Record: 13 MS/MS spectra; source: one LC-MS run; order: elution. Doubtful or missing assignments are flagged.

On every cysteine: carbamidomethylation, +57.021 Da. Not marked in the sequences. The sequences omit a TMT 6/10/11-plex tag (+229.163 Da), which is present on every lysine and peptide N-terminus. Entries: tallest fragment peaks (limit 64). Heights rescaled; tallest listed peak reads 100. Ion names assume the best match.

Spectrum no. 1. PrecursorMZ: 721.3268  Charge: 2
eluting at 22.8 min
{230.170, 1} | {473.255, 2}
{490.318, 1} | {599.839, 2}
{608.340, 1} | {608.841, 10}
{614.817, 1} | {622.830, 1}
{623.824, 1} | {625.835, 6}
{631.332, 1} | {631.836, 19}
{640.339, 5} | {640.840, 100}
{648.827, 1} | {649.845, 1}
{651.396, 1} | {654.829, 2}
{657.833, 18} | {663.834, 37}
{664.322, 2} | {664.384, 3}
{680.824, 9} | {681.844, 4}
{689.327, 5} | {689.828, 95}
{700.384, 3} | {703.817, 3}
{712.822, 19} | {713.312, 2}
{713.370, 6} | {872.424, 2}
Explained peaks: 230.170 = cleaved tag; 473.255 = b3-H3PO4+; 490.318 = y2+; 689.327 = p-CH4SO++; 712.822 = p-NH3++
What it could be:
#1 S(ph)SSM(ox)SM(ox)NK - 30%
#2 SS(ph)SM(ox)SM(ox)NK - 25%
#3 SSS(ph)M(ox)SM(ox)NK - 20%
#4 SSSM(ox)S(ph)M(ox)NK - 15%

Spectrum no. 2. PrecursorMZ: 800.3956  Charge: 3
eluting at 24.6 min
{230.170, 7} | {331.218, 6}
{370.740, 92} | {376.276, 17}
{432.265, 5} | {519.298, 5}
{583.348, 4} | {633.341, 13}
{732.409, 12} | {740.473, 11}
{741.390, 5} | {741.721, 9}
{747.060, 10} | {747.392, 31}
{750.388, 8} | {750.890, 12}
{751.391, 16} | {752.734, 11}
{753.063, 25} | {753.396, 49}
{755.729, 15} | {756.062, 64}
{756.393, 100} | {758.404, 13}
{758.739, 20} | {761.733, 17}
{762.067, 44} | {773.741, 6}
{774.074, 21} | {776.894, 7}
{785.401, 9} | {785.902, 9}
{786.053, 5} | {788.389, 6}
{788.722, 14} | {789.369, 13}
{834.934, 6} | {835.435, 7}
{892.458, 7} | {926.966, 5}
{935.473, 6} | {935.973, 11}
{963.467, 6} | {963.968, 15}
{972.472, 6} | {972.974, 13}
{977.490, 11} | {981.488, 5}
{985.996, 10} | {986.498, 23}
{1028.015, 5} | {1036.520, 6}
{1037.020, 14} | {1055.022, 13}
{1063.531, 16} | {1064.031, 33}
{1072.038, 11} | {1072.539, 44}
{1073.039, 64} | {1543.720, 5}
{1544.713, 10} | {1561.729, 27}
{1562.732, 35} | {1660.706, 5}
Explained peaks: 230.170 = cleaved tag; 331.218 = b1+; 370.740 = y4++; 376.276 = y1+; 432.265 = b2+; 519.298 = b3+; 633.341 = b4+; 732.409 = b5+; 740.473 = y4+; 750.890 = y11++; 751.391 = y11++ M+1; 785.401 = y12-H3PO4++; 785.902 = y12-H3PO4++ M+1; 834.934 = y13-H3PO4++; 835.435 = y13-H3PO4++ M+1; 935.473 = y15-H3PO4++; 935.973 = y15-H3PO4++ M+1; 963.467 = b16-H3PO4++; 985.996 = y16-H3PO4++; 986.498 = y16-H3PO4++ M+1; 1561.729 = b13-H3PO4+; 1562.732 = b13-H3PO4+ M+1
What it could be:
#1 TTSNVS(ph)TNNTTNDHARK - 95%
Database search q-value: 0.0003

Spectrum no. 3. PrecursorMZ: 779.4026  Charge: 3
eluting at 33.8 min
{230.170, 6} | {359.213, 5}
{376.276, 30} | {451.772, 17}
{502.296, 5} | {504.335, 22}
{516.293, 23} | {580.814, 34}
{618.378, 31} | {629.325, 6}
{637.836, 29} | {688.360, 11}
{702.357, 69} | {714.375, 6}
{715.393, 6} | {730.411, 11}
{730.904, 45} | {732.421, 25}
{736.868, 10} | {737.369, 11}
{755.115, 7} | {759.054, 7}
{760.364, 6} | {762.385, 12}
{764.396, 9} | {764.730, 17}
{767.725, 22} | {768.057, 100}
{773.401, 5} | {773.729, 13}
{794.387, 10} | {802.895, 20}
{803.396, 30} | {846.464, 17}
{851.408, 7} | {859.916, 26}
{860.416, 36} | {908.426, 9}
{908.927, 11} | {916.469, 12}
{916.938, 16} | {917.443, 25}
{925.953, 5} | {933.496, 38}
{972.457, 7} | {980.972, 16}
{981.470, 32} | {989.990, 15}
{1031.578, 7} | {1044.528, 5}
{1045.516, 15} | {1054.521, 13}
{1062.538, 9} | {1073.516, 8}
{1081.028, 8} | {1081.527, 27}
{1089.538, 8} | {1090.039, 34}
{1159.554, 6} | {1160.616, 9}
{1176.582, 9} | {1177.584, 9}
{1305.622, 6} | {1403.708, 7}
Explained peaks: 230.170 = cleaved tag; 359.213 = b1+; 376.276 = y1+; 451.772 = b4++; 504.335 = y2+; 516.293 = b5++; 580.814 = b6++; 618.378 = y3+; 629.325 = b7-NH3++; 637.836 = b7++; 702.357 = b8++; 715.393 = y4-NH3+; 732.421 = y4+; 736.868 = b9-H2O++; 737.369 = b9-H2O++ M+1; 773.401 = p-H2O+++; 773.729 = p-NH3+++; 794.387 = b10-NH3++; 802.895 = b10++; 803.396 = b10++ M+1; 846.464 = y5+; 851.408 = b11-NH3++; 859.916 = b11++; 860.416 = b11++ M+1; 908.426 = b12-NH3++; 908.927 = b12-NH3++ M+1; 916.469 = y6-NH3+; 916.938 = b12++; 917.443 = b12++ M+1; 933.496 = y6+; 972.457 = b13-NH3++; 980.972 = b13++; 981.470 = b13++ M+1; 1031.578 = b5+; 1044.528 = y7-H2O+; 1045.516 = y7-NH3+; 1062.538 = y7+; 1159.554 = y8-NH3+; 1160.616 = b6+; 1176.582 = y8+; 1177.584 = y8+ M+1; 1305.622 = y9+; 1403.708 = b8+
What it could be:
#1 EKGEEENESNNNQK - 99%
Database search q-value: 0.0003

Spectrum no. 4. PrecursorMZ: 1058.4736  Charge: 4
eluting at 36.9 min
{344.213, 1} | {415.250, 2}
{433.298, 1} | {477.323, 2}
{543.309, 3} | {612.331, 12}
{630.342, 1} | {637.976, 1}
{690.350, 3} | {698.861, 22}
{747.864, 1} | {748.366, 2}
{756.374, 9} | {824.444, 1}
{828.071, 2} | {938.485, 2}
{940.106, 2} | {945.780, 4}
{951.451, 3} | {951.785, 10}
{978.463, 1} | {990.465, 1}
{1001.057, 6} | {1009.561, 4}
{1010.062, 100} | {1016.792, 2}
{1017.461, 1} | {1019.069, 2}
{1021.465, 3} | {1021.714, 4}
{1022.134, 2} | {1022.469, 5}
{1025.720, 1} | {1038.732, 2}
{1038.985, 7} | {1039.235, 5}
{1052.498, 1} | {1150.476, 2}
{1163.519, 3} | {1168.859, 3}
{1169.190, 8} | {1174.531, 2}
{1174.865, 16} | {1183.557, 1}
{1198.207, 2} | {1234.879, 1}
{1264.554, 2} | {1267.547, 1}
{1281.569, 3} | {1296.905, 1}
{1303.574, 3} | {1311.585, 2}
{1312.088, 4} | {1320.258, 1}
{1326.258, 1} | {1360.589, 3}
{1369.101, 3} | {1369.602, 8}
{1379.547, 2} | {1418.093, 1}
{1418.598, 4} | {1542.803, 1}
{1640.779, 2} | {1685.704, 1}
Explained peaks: 344.213 = b1+; 415.250 = b2+; 433.298 = y2+; 543.309 = b3+; 612.331 = b4-H3PO4+; 637.976 = y14+++; 690.350 = y10-NH3++; 698.861 = y10++; 747.864 = y11-NH3++; 748.366 = y11-NH3++ M+1; 756.374 = y11++; 824.444 = y5+; 938.485 = y6+; 951.451 = y23+++; 1052.498 = b8-H3PO4+; 1150.476 = b8+; 1174.531 = y29+++; 1281.569 = b10-H3PO4+; 1311.585 = b22-H3PO4++; 1312.088 = b22-H3PO4++ M+1; 1360.589 = b22++; 1369.101 = b23-H3PO4++; 1369.602 = b23-H3PO4++ M+1; 1379.547 = b10+; 1418.093 = b23++; 1418.598 = b23++ M+1
What it could be:
#1 NAQS(ph)PNNDNDQNEVVGANEREDDSTNRNYNNGK - 90%
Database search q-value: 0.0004

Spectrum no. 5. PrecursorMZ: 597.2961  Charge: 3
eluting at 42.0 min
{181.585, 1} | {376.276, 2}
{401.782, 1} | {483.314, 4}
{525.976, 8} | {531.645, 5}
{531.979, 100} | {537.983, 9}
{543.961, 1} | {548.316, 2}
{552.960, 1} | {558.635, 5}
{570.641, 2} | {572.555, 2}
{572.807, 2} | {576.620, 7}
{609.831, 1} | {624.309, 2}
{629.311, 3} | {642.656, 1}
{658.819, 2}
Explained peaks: 376.276 = y1+; 401.782 = y3-H3PO4++; 483.314 = y4-H3PO4++; 624.309 = b6++; 629.311 = b4-H3PO4+; 658.819 = b7-H3PO4++
What it could be:
#1 DTNS(ph)YKS(ph)K - 60%
#2 DT(ph)NSYKS(ph)K - 30%

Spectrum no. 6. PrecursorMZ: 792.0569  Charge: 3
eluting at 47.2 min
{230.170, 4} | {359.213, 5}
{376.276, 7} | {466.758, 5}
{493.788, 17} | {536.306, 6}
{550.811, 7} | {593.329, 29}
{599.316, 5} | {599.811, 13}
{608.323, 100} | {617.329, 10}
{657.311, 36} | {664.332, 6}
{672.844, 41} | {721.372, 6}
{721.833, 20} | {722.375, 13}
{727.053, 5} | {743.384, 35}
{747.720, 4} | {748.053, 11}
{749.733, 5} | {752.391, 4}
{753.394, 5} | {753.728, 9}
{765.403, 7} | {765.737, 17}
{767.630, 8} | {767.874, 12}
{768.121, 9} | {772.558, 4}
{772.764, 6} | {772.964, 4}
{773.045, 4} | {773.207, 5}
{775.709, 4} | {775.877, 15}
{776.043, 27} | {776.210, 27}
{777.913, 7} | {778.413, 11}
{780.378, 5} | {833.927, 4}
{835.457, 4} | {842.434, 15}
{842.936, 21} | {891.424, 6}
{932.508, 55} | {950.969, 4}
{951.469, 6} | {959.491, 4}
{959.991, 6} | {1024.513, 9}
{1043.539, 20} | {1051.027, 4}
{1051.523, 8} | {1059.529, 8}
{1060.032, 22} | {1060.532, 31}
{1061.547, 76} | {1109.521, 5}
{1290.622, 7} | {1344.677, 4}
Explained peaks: 230.170 = cleaved tag; 359.213 = b1+; 376.276 = y1+; 466.758 = y6++; 493.788 = b5-H3PO4++; 536.306 = y2+; 550.811 = b6-H3PO4++; 593.329 = y3+; 608.323 = b7-H3PO4++; 657.311 = b7++; 672.844 = b8-H3PO4++; 721.372 = b9-H3PO4++; 721.833 = b8++; 722.375 = y4+; 777.913 = b10-H3PO4++; 778.413 = b10-H3PO4++ M+1; 835.457 = y5+; 842.434 = b11-H3PO4++; 842.936 = b11-H3PO4++ M+1; 891.424 = b11++; 932.508 = y6+; 950.969 = b13-H3PO4++; 951.469 = b13-H3PO4++ M+1; 959.491 = y13-H3PO4++; 959.991 = y13-H3PO4++ M+1; 1043.539 = y7-H2O+; 1061.547 = y7+; 1290.622 = y9+; 1344.677 = b8-H3PO4+
What it could be:
#1 ENSKS(ph)NDEPIEGCK - 75%
#2 ENS(ph)KSNDEPIEGCK - 25%

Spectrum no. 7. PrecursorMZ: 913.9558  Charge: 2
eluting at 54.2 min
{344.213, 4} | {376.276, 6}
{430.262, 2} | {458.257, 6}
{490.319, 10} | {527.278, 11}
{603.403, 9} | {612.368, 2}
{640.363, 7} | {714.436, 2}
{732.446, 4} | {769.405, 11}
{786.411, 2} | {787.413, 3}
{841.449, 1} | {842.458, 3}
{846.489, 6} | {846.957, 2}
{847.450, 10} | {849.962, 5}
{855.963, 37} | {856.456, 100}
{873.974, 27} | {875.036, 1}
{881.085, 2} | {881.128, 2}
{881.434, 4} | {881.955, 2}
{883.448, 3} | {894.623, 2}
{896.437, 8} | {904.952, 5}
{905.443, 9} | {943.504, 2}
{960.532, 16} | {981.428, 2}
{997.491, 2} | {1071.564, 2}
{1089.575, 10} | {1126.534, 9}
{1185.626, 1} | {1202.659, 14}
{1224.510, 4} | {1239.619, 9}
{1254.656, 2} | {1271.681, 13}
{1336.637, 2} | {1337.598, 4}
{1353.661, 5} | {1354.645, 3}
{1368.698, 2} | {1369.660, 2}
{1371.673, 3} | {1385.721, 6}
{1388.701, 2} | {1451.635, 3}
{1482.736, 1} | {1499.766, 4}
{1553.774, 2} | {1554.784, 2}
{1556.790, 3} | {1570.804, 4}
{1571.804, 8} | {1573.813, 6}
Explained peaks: 344.213 = b1+; 376.276 = y1+; 430.262 = a2+; 458.257 = b2+; 490.319 = y2+; 527.278 = b3-H3PO4+; 603.403 = y3+; 640.363 = b4-H3PO4+; 714.436 = y4-H2O+; 732.446 = y4+; 769.405 = b5-H3PO4+; 846.489 = y5+; 883.448 = b6-H3PO4+; 904.952 = p-H2O++; 905.443 = p-NH3++; 943.504 = y6-NH3+; 960.532 = y6+; 981.428 = b6+; 997.491 = b7-H3PO4+; 1071.564 = y7-H2O+; 1089.575 = y7+; 1126.534 = b8-H3PO4+; 1185.626 = y8-NH3+; 1202.659 = y8+; 1224.510 = b8+; 1239.619 = b9-H3PO4+; 1271.681 = y9-H3PO4+; 1337.598 = b9+; 1353.661 = b10-H3PO4+; 1369.660 = y9+; 1385.721 = y10-H3PO4+; 1451.635 = b10+
What it could be:
#1 NNS(ph)LENNEINK - 99%
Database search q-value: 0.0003

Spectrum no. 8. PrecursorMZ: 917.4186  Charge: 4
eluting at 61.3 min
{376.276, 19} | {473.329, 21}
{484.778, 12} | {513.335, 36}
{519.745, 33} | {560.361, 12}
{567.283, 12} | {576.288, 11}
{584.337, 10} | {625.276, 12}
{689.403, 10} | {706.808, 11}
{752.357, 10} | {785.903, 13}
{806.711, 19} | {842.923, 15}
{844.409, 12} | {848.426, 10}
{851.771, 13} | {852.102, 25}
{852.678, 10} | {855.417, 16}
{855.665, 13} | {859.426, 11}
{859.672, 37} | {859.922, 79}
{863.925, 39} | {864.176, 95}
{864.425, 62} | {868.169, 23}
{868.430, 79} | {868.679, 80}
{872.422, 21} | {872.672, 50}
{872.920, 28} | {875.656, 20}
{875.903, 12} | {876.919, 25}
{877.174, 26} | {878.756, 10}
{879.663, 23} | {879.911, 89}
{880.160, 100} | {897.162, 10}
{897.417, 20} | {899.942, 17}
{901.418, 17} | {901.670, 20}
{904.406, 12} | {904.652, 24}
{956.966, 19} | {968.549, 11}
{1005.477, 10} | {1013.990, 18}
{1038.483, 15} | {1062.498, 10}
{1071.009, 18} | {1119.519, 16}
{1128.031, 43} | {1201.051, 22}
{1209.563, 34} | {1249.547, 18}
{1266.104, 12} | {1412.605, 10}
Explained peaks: 376.276 = y1+; 484.778 = y6++; 513.335 = y2+; 519.745 = b7-H3PO4++; 576.288 = b8-H3PO4++; 584.337 = b3-H3PO4+; 625.276 = b8++; 706.808 = b9++; 752.357 = y17+++; 785.903 = y11++; 806.711 = y18+++; 842.923 = y12++; 844.409 = y19+++; 899.942 = y13++; 901.418 = p-CH4SO++++; 901.670 = p-CH4SO++++ M+1; 956.966 = y14++; 968.549 = y6+; 1005.477 = y15-NH3++; 1013.990 = y15++; 1038.483 = b7-H3PO4+; 1062.498 = y16-NH3++; 1071.009 = y16++; 1119.519 = y17-NH3++; 1128.031 = y17++; 1201.051 = y18-NH3++; 1209.563 = y18++; 1249.547 = b8+; 1266.104 = y19++; 1412.605 = b9+
What it could be:
#1 RES(ph)SS(ph)SLLYNNNNNNNM(ox)NNINNNIHK - 20%
#2 RESSS(ph)S(ph)LLYNNNNNNNM(ox)NNINNNIHK - 20%
#3 RES(ph)SSS(ph)LLYNNNNNNNM(ox)NNINNNIHK - 15%
#4 RESS(ph)S(ph)SLLYNNNNNNNM(ox)NNINNNIHK - 15%

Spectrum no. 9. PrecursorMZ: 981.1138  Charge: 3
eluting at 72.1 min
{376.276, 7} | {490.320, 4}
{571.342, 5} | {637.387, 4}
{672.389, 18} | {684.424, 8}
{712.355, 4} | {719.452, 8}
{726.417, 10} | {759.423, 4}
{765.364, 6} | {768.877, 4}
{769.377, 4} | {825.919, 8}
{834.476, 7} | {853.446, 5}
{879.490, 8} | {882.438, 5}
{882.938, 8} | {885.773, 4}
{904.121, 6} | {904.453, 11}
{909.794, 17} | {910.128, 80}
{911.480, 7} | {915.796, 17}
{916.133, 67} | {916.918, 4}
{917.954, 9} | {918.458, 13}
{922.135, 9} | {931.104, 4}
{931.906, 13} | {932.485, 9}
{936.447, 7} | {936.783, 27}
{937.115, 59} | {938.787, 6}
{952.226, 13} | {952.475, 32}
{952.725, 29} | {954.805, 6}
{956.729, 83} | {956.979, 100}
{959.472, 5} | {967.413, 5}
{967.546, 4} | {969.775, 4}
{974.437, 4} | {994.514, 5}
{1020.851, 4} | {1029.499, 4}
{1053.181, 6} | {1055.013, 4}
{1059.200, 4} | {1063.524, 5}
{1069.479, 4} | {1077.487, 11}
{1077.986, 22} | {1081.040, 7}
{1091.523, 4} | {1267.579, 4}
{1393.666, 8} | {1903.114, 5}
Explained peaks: 376.276 = y1+; 490.320 = y2+; 637.387 = y3+; 672.389 = b4+; 759.423 = b5+; 768.877 = y10++; 769.377 = y10++ M+1; 879.490 = y5+; 882.438 = y12++; 882.938 = y12++ M+1; 917.954 = y13++; 918.458 = y13++ M+1; 959.472 = y14-H3PO4++; 994.514 = y6+
What it could be:
#1 NQSISS(ph)T(ph)ANLNYQHDNQFNK - 85%
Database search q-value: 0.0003

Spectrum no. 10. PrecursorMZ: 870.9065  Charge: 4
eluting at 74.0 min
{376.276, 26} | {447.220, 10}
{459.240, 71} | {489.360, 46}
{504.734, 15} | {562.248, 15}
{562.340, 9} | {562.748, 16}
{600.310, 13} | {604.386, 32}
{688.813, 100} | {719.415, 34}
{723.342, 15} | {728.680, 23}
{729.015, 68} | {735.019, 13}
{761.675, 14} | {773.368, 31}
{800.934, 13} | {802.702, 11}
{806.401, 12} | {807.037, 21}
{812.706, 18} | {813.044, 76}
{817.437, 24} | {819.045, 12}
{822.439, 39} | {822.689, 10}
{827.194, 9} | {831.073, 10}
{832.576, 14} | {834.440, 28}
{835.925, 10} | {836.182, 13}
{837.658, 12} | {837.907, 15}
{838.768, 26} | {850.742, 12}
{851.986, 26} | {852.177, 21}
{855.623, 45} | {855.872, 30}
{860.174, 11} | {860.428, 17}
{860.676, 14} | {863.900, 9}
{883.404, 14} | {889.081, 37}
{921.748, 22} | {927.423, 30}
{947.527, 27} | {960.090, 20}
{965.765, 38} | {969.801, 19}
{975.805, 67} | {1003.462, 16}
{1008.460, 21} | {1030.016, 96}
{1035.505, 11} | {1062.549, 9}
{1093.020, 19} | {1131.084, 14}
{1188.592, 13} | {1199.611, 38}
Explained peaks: 376.276 = y1+; 447.220 = b5++; 459.240 = b2+; 489.360 = y2+; 504.734 = b6++; 562.248 = b7++; 562.748 = b7++ M+1; 600.310 = y8++; 604.386 = y3+; 719.415 = y4+; 834.440 = y5+; 947.527 = y6+; 1008.460 = b6+; 1062.549 = y7+; 1199.611 = y8+
What it could be:
#1 NDYRDDDIKENYS(ph)DHDIDDDIK - 95%

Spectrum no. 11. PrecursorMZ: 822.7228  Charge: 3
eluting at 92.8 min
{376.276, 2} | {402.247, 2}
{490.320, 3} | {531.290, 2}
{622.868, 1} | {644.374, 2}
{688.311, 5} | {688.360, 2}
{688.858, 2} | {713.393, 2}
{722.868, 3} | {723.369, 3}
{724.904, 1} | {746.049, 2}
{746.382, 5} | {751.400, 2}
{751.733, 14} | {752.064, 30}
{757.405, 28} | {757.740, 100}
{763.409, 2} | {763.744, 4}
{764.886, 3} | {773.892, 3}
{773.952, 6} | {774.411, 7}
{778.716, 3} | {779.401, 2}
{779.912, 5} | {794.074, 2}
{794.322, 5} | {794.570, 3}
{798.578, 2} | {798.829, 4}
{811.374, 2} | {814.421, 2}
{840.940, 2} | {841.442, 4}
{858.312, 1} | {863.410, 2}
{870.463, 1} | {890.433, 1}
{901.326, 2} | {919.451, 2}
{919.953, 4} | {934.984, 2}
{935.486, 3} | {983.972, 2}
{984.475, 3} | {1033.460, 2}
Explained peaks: 402.247 = y3+; 531.290 = y4+; 644.374 = y5+; 688.311 = b4+; 688.360 = b8++; 688.858 = b8++ M+1; 713.393 = y6-H3PO4+; 722.868 = b9-H3PO4++; 723.369 = b9-H3PO4++ M+1; 811.374 = y6+; 840.940 = y12-H3PO4++; 919.451 = b12-H3PO4++; 919.953 = b12-H3PO4++ M+1; 983.972 = b13-H3PO4++; 984.475 = b13-H3PO4++ M+1
What it could be:
#1 DNNDAQMKS(ph)LS(ph)IELRN - 90%
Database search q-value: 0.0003

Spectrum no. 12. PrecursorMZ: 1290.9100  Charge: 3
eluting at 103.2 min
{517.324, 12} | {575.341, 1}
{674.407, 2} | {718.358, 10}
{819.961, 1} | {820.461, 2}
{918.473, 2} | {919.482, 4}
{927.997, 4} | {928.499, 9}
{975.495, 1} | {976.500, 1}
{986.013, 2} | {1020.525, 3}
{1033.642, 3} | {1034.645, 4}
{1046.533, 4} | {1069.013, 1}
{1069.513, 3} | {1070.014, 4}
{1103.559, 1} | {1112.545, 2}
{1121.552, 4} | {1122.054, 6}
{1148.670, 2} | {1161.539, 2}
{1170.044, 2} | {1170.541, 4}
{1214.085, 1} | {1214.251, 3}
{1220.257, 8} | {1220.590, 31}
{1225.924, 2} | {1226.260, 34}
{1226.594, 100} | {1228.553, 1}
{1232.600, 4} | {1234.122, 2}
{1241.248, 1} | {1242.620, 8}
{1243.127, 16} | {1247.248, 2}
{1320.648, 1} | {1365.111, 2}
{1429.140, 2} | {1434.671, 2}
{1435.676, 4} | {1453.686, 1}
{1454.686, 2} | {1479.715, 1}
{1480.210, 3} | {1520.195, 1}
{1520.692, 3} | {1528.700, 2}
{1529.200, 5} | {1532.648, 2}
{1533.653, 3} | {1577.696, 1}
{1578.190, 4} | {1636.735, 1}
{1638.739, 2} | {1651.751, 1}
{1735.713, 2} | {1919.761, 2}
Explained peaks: 517.324 = y5++; 718.358 = b5+; 819.961 = y10++; 820.461 = y10++ M+1; 918.473 = b7+; 919.482 = y12-NH3++; 927.997 = y12++; 975.495 = b8+; 976.500 = y13-H2O++; 1033.642 = y5+; 1034.645 = y5+ M+1; 1046.533 = b9+; 1069.013 = y14++; 1069.513 = y14++ M+1; 1070.014 = y14++ M+2; 1103.559 = b10+; 1148.670 = y6+; 1170.044 = y16++; 1170.541 = y16++ M+1; 1434.671 = b13-H3PO4+; 1435.676 = b13-H3PO4+ M+1; 1532.648 = b13+; 1533.653 = b13+ M+1; 1636.735 = b15-H3PO4+
What it could be:
#1 SASQDSLGAGFS(ph)DSDS(ph)DSEYEVVDGENKK - 55%
#2 SASQDSLGAGFS(ph)DSDSDS(ph)EYEVVDGENKK - 25%

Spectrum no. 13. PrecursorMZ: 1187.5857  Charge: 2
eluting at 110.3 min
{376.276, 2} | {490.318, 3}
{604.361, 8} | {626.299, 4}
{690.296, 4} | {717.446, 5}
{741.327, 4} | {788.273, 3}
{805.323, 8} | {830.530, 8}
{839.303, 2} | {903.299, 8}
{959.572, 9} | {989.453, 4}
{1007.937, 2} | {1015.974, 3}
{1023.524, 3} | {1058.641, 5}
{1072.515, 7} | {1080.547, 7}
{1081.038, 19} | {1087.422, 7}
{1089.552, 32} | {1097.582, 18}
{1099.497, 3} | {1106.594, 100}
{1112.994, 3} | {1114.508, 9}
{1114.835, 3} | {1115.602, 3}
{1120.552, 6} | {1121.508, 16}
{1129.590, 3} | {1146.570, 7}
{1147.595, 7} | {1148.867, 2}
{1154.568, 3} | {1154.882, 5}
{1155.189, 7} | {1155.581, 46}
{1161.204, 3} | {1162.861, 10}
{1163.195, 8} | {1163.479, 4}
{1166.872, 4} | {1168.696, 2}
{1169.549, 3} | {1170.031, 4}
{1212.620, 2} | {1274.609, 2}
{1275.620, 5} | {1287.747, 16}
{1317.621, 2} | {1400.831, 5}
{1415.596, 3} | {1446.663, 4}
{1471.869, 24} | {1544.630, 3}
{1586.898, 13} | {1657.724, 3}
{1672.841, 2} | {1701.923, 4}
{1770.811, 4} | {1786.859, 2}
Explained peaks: 376.276 = y1+; 490.318 = y2+; 604.361 = y3+; 690.296 = b4-H3PO4+; 717.446 = y4+; 788.273 = b4+; 805.323 = b5-H3PO4+; 830.530 = y5+; 839.303 = b5-CH4SO+; 903.299 = b5+; 959.572 = y6+; 989.453 = b7-H3PO4+; 1058.641 = y7+; 1087.422 = b7+; 1155.581 = p-CH4SO++; 1168.696 = y8-H2O+; 1287.747 = y9+; 1317.621 = b10-H3PO4+; 1400.831 = y10+; 1415.596 = b10+; 1446.663 = b11-H3PO4+; 1471.869 = y11+; 1544.630 = b11+; 1586.898 = y12+; 1657.724 = b12+; 1672.841 = b13-H3PO4+; 1701.923 = y13+; 1770.811 = b13+; 1786.859 = b14-H3PO4+
What it could be:
#1 EM(ox)S(ph)DDAITQVELLNNK - 99%
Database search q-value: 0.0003

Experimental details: This one is from Plasmodium falciparum 3D7. The sample: strain: 3D7 DiCre PP7-HA:loxP; material: schizonts (saponin-lysed parasite pellet); medium: RPMI 1640 with Albumax II in human erythrocytes; extract: SMOAC phosphopeptide enrichment, basic reversed-phase fractionation; tmt channels: vehicle (DMSO) vs rapamycin-induced PP7 disruption, 5 each; fraction: fraction 4. Digestion of the proteins employed trypsin. Instrument = Orbitrap Eclipse; fragmentation = CID.